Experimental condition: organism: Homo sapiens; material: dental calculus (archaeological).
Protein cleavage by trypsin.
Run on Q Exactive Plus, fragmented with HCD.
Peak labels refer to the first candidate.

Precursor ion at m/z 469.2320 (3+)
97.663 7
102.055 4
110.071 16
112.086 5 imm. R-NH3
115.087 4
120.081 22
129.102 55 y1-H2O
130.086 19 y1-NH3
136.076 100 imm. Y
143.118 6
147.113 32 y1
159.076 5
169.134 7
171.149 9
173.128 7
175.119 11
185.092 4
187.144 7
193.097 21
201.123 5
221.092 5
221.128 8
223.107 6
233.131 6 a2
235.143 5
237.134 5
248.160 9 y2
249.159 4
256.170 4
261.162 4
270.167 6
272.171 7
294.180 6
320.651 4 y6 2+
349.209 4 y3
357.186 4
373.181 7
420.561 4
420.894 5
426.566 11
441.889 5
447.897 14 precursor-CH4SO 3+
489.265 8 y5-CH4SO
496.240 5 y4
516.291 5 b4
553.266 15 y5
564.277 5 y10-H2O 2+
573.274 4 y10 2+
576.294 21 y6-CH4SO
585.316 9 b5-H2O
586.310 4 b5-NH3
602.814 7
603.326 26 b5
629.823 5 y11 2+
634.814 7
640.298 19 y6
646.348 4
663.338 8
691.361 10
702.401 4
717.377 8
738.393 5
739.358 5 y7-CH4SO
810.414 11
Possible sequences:
- M[+15.9949]LRVSYSGM[+15.9949]TTK [almost certain]
Molecular formula: C58H100N16O20S2; Calculated mass: 1404.6741 Da; Precursor error: +0.0 ppm; Backbone bonds with an ion: 10 of 11; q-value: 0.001; Observed mass: 1404.674 Da